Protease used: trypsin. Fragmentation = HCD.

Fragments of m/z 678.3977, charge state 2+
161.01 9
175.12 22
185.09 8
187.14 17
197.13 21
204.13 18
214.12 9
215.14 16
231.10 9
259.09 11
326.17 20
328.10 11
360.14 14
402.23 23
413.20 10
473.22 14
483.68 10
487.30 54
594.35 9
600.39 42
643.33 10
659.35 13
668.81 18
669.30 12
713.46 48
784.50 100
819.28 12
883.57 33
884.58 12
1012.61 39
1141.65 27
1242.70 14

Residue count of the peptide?
Length: 12 residues.

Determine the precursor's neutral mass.
Multiplying (m/z − 1.00728) by 2 gives a neutral mass of 1354.781 Da.

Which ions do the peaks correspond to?
175.12 (y1 +R), 487.30 (y4 +PSK), 600.39 (y5 +I), 713.46 (y6 +I), 784.50 (y7 +A), 883.57 (y8 +V), 1012.61 (y9 +E), 1141.65 (y10 +E), 1242.70 (y11 +T), 215.14 (b2 +IT), 473.22 (b4 +EE), 643.33 (b6 +VA), 197.13 (b2-18), 326.17 (b3-18), 187.14 (a2), 231.10 (internal-TE), 259.09 (internal-EE), 360.14 (internal-TEE)

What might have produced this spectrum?
ITEEVAIIPSKR
Probability: 99%

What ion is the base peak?
What appears at m/z 784.50 is y7, namely the last 7 residues (AIIPSKR), charge 1+.

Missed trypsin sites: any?
Count: 1. Location: after K11.

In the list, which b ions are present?
b2, b4 and b6.

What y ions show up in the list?
y1, y4, y5, y6, y7, y8, y9, y10 and y11.